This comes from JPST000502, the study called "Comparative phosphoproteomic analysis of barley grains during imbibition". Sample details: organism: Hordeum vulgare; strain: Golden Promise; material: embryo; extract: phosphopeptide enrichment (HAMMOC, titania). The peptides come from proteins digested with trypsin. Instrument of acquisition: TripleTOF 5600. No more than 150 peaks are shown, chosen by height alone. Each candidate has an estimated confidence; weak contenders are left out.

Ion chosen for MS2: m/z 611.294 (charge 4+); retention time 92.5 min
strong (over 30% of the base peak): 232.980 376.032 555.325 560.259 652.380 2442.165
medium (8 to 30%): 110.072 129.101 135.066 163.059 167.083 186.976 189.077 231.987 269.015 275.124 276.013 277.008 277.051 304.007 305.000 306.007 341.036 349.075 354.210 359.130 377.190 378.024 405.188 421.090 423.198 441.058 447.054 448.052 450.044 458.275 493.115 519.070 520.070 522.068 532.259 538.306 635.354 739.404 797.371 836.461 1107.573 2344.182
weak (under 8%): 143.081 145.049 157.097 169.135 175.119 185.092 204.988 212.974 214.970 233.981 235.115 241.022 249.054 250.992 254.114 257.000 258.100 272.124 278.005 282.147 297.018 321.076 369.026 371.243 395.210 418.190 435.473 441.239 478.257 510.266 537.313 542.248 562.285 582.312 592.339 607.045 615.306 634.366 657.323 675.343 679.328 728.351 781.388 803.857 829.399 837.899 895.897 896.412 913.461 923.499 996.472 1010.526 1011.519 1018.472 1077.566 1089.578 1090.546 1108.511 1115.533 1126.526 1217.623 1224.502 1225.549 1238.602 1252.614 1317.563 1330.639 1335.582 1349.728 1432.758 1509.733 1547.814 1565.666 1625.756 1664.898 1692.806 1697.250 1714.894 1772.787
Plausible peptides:
* (ac)-AATHHPAS(ph)PTGGKPSSPSPPSPVR: fairly confident, 95%
Monoisotopic mass: 2441.1489 Da | Share of listed intensity explained: 44% | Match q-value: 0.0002 | Observed mass: 2441.147 Da
Explained peaks:
immonium H 110.072
a2 157.097
b2-H2O 167.083
y1 175.119
b2 185.092
internal-PSS-H2O 254.114
internal-PSS 272.124
internal-PSP 282.147
y3-NH3 354.210
y3 371.243
b4-H2O 405.188
b4 423.198
y4-NH3 441.239
y4 458.275
a5 532.259
y5-H2O 537.313
y5-NH3 538.306
b5-H2O 542.248
y5 555.325
b5 560.259
precursor-NH3^4 607.045
y6-H2O 634.366
y6-NH3 635.354
y6 652.380
b7 728.351
y7 739.404
b8-H3PO4 797.371
b16^2 803.857
y8 836.461
b18^2 895.897
y9 923.499
y10 1010.526
y11-H2O 1089.578
y11-NH3 1090.546
y11 1107.573
b13-H2O 1317.563
b13 1335.582
y14 1349.728
y15-H2O 1432.758
y16 1547.814
b18-H3PO4 1692.806
b18-H2O 1772.787
precursor 2442.165